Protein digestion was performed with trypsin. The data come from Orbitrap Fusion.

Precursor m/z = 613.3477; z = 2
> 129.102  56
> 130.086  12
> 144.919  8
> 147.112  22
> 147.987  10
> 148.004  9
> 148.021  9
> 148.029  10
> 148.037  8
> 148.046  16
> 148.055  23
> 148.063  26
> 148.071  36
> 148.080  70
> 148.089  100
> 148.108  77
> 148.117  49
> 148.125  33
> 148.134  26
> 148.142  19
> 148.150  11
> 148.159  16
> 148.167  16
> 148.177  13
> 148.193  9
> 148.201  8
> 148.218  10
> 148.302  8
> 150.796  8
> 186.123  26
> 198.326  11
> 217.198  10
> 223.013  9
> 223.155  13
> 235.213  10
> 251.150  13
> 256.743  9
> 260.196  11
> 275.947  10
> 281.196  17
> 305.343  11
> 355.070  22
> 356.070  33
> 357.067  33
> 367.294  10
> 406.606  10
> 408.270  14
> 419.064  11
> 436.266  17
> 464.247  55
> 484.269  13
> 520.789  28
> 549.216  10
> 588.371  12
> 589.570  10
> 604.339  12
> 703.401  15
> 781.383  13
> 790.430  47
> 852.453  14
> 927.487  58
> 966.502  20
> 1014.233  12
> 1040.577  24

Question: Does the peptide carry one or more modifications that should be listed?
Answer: No, nothing to report.

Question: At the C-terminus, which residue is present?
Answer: K, that is, lysine.

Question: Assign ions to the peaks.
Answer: y1 (147.112) | y2 (260.196) | y5 (588.371) | y6 (703.401) | y7 (790.430) | y8 (927.487) | y8 2+ (464.247) | y9 (1040.577) | y9 2+ (520.789) | b2 (186.123) | b4 (436.266) | b8 (852.453) | b9 (966.502) | y1-H2O (129.102) | y1-NH3 (130.086) | b3-H2O (281.196) | a4 (408.270) | precursor-H2O 2+ (604.339)

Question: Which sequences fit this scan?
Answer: GKLHSDTINLK, 99%

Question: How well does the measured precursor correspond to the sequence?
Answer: theoretical_mz=613.3486; error=-1.5 ppm.

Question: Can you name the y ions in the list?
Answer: y1, y2, y5, y6, y7, y8 and y9.

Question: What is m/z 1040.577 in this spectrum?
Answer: Peak m/z 1040.577 -> y9: the last 9 residues (LHSDTINLK), charge 1+.